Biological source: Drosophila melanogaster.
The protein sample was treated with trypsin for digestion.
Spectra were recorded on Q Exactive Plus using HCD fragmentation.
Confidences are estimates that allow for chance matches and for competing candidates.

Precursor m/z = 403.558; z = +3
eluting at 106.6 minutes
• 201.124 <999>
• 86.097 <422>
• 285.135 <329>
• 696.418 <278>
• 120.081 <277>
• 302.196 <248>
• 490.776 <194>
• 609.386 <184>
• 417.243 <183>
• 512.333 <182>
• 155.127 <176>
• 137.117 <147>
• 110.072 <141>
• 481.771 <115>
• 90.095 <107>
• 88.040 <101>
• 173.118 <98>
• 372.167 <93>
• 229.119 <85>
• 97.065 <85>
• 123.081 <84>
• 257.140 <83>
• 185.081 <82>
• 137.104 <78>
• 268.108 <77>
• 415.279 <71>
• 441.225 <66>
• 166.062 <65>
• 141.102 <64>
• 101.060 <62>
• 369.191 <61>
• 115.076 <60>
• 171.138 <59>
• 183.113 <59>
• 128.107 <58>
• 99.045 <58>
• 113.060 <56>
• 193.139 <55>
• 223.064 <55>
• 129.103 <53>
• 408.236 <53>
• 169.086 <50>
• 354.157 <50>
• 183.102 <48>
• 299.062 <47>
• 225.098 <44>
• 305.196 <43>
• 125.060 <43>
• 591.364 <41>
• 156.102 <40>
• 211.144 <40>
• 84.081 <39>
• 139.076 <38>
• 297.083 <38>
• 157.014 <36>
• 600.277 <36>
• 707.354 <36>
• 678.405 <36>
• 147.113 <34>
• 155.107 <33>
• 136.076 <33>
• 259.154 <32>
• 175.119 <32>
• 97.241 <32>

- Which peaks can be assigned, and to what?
  155.13  y_1
302.20  y_2
415.28  y_3
512.33  y_4
609.39  y_5
305.20  y_5++
696.42  y_6
417.24  y_7++
490.78  y_8++
229.12  b_2
600.28  b_5
137.12  y_1-H2O
678.41  y_6-H2O
408.24  y_7-H2O++
481.77  y_8-H2O++
88.04  a_1
201.12  a_2
211.14  PI internal
225.10  HS internal
257.14  FH-CO internal
285.14  FH internal
354.16  FHS-H2O internal
372.17  FHS internal
86.10  Imm-L/I
110.07  Imm-H
120.08  Imm-F

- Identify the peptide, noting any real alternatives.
  DLFHSPPIFK(+8) (0.99)

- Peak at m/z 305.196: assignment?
  Assignment for m/z 305.196: y_5++, i.e. the last 5 residues (PPIFK), charge 2+.

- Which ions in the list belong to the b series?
  b2 and b5.

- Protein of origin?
  Apoptosis inhibitor 5 homolog (cass, Q9V431), residues 431 to 440.